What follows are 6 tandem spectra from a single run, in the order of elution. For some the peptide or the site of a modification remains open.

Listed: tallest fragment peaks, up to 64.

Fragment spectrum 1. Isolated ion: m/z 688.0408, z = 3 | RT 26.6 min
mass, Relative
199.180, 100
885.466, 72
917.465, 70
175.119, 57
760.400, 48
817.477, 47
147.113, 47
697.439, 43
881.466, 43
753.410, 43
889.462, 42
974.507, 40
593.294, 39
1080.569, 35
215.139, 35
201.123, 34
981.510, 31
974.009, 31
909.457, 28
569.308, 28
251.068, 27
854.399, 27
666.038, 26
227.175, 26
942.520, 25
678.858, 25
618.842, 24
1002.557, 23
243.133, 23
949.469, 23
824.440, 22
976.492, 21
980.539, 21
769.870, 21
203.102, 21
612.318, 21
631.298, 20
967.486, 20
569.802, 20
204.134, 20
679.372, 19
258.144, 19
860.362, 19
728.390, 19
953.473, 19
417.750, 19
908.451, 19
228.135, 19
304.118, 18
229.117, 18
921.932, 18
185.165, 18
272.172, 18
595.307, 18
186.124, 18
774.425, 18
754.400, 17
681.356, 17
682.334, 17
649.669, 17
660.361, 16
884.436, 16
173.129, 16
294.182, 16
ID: ILGSGLHSSEVVQGM[Oxidation]VFKR isolated at M+2
Confidence: fairly high, 90%
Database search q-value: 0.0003
Matched peaks:
- y1, 175.119
- y6, 753.410
- y7, 881.466
- y8, 980.539
- y13(2+), 760.400
- y17(2+), 917.465
- y18(2+), 974.009
- b2, 227.175
- b10, 981.510
- b11, 1080.569
- y13-CH4SO(2+), 728.390
- y17-CH4SO(2+), 885.466
- y17-H2O(2+), 908.451
- a2, 199.180
- parent-CH4SO(3+), 666.038
- parent-H2O(3+), 681.356
- int LGS, 258.144
- y18(2+) iso1, 974.507

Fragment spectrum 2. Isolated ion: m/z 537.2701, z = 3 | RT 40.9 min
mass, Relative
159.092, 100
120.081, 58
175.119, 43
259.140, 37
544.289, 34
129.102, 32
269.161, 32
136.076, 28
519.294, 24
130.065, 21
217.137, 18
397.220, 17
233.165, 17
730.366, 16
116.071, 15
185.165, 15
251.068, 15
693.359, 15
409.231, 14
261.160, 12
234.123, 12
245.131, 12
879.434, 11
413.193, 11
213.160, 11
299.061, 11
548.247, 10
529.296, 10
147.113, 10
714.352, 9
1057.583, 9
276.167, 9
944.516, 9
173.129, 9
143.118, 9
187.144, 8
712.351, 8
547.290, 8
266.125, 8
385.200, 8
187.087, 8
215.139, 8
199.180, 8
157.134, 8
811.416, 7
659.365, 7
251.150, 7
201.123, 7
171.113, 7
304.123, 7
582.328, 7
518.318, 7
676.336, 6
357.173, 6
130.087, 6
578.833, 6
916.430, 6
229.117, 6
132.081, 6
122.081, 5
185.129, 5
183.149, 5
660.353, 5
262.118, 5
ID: KFSTTQWWFGAHL isolated at M+1
Confidence: high, 99%
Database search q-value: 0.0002
Matched peaks:
- y2, 269.161
- y4, 397.220
- y5, 544.289
- y6, 730.366
- b2, 276.167
- b6, 693.359
- b7, 879.434
- y2-H2O, 251.150
- b2-NH3, 259.140
- b5-H2O, 547.290
- b6-NH3, 676.336
- int GAH, 266.125
- int FGAH, 413.193
- F immonium, 120.081
- W immonium, 159.092

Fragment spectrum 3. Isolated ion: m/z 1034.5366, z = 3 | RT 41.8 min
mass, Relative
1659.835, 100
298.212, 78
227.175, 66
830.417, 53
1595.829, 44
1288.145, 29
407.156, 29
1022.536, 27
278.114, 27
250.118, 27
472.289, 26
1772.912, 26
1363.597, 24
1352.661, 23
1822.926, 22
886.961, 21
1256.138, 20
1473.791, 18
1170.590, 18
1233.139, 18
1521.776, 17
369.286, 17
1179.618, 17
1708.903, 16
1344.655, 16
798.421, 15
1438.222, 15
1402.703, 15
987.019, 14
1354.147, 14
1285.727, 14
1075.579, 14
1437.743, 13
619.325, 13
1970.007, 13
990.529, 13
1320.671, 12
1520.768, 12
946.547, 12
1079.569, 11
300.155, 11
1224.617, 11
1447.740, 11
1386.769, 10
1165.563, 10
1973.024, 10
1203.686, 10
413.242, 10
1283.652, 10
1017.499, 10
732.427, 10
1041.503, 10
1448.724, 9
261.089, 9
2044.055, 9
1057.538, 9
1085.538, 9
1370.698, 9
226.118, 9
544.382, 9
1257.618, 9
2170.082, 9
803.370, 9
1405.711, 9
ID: LLAVEGC[Carbamidomethyl]SNIASILPDEDKETLLM[Oxidation]PTVR isolated at M+1
Confidence: high, 99%
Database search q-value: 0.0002
Matched peaks:
- y4, 472.289
- y5, 619.325
- y8, 946.547
- y9, 1075.579
- y10, 1203.686
- y12, 1447.740
- y14, 1659.835
- y15, 1772.912
- y15(2+), 886.961
- y17, 1973.024
- y17(2+), 987.019
- y18, 2044.055
- y18(2+), 1022.536
- y21(2+), 1179.618
- y23(2+), 1288.145
- y24(2+), 1352.661
- y26(2+), 1437.743
- b2, 227.175
- b3, 298.212
- b8, 830.417
- b10, 1057.538
- y14-CH4SO, 1595.829
- y21-H2O(2+), 1170.590
- y23-CH4SO(2+), 1256.138
- y24-CH4SO(2+), 1320.671
- b15-NH3, 1521.776
- b23-NH3(2+), 1233.139
- b26-NH3(2+), 1405.711
- int AVE, 300.155
- int LAVE, 413.242

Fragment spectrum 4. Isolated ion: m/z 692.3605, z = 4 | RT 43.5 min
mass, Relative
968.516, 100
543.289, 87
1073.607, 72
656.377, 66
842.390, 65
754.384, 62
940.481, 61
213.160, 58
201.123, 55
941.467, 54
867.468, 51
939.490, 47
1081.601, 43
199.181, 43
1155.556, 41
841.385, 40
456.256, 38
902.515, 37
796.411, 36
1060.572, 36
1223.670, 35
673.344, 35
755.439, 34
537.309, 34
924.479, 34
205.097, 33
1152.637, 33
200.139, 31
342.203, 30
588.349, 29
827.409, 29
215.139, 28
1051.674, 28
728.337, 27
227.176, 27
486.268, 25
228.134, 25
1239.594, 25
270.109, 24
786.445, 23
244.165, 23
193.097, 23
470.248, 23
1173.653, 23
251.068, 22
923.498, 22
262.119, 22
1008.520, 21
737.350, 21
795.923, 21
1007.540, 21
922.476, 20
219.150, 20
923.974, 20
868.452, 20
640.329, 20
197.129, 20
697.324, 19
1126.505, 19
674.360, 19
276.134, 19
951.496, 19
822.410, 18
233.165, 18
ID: GFGYAEFVDKESLVAALTLNNEHLK isolated at M+1
Confidence: fairly high, 90%
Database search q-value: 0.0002
Matched peaks:
- y6, 754.384
- y7, 867.468
- y8, 968.516
- y9, 1081.601
- y10, 1152.637
- y11, 1223.670
- b2, 205.097
- b3, 262.119
- y8-NH3, 951.496
- b18-NH3(2+), 941.467
- parent(3+), 922.476

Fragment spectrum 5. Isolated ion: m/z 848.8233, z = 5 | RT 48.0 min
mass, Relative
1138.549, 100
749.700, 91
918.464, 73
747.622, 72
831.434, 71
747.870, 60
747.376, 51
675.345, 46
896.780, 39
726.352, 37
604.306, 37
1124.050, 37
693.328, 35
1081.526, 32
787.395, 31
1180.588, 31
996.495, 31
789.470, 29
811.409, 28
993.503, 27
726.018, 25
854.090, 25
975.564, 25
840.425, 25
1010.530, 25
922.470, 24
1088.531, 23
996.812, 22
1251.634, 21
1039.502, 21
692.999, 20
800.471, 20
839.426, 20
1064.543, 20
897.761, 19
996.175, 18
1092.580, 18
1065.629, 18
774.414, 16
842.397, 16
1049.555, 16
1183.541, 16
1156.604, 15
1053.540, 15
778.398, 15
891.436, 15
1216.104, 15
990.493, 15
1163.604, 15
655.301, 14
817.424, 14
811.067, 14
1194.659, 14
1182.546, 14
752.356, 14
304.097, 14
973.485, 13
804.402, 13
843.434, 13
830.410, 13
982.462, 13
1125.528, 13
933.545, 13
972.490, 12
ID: HEAFESDLAAHQDRVEQIVAIAQELNALGYSGVASVNER isolated at M+3
Confidence: low, 55%
Lower-ranked matches: HEAFESDLAAHQDRVEQIVAIAQELN[Deamidated]ALGYSGVASVNER isolated at M+2 - very low, 25%; HEAFESDLAAHQDRVEQIVAIAQ[Deamidated]ELNALGYSGVASVNER isolated at M+2 - very low, 10%
Either deamidation, or the instrument picked a heavier isotope.
Matched peaks (first sequence):
- y5, 604.306
- y6, 675.345
- y7, 774.414
- y8, 831.434
- y9, 918.464
- y10, 1081.526
- y11, 1138.549
- y12, 1251.634
- y28(3+), 1010.530
- b17(2+), 982.462
- b17(3+), 655.301
- b18(3+), 692.999
- b19(2+), 1088.531
- b19(3+), 726.018
- b20(2+), 1124.050
- b20(3+), 749.700
- b21(2+), 1180.588
- b21(3+), 787.395
- b22(2+), 1216.104
- b22(3+), 811.067
- b24(3+), 896.780
- b26(3+), 972.490
- b27(3+), 996.175
- b18(3+) iso1, 693.328
- b19(3+) iso1, 726.352

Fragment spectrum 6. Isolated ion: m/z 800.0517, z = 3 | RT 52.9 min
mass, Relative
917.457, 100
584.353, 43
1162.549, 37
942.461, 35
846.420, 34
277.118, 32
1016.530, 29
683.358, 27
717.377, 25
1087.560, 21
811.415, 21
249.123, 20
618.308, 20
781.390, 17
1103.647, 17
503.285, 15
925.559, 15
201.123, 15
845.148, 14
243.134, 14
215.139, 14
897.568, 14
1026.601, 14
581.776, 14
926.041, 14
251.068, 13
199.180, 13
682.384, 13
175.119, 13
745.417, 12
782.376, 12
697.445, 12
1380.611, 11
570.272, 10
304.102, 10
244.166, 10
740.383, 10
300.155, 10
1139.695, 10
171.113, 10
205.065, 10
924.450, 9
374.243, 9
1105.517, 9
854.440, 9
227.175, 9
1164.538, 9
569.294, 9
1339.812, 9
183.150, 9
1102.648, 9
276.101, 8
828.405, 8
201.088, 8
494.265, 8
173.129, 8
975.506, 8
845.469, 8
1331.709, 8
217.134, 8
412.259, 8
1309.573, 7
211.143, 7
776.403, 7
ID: APTGELLEMYGM[Oxidation]AVAEVDENLK isolated at M+2
Confidence: high, 99%
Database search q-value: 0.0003
Matched peaks:
- y3, 374.243
- y4, 503.285
- y5, 618.308
- y6, 717.377
- y7, 846.420
- y8, 917.457
- y9, 1016.530
- y10, 1087.560
- b6, 569.294
- b7, 682.384
- b8, 811.415
- b9, 942.461
- b10, 1105.517
- b11, 1162.549
- b12, 1309.573
- b13, 1380.611
- y7-H2O, 828.405
- b9-H2O, 924.450
- int AV, 171.113
- int LL-CO, 199.180
- int AE, 201.088
- int GM[Oxidation], 205.065
- int EL-CO, 215.139
- int LL, 227.175
- int EL, 243.134
- int GM[Oxidation]A, 276.101
- int GEL, 300.155

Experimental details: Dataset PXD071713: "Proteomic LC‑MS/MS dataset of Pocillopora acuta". The sample was obtained from Pocillopora acuta. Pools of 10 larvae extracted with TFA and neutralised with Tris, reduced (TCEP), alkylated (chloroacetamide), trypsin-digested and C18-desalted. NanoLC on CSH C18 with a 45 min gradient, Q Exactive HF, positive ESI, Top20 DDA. Enzyme used for proteolysis: trypsin. Run on Q Exactive HF, fragmented with HCD.